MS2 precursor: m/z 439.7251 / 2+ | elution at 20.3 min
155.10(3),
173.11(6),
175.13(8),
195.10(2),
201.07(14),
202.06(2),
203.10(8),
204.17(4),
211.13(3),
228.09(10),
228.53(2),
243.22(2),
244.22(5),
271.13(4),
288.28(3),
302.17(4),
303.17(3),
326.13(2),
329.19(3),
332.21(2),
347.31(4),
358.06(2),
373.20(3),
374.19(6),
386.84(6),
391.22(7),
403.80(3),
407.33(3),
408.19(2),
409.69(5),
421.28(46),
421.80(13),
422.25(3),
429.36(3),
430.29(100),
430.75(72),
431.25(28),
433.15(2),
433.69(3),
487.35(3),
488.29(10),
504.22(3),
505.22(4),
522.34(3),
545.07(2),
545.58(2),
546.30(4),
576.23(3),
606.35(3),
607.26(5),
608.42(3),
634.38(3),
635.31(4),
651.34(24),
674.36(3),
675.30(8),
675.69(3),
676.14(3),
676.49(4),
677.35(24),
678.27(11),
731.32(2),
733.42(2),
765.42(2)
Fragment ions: {"y_1 +R": 175.13, "y_6": 488.29, "y_7 +Y": 651.34, "y_8 +N": 765.42, "b_2 +IN": 228.09, "b_3 +Y": 391.22, "b_5 +GG": 505.22, "b_2-NH3": 211.13, "b_3-H2O": 373.20, "prec-H2O(2+)": 430.75}
Possible peptides:
* INYGGGAAR [0.99]
Modifications: none | Formula: C37H59N13O12 | Mass error: -5.6 ppm | Share of listed intensity explained: 27% | Taxon: Prymnesium parvum | Measured neutral mass: 877.436 Da | Order taken from the database: G6-A8

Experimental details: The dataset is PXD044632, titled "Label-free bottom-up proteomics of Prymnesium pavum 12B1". Sample from Prymnesium parvum. Recorded for this sample: strain: 12B1; material: lyophilized cell pellet; extract: tryptic peptides (urea/SDS lysate). The protease used was trypsin. Fragmentation by CID; spectra measured on Orbitrap Fusion. Fragment masses are of low resolution, good to about 0.5 m/z.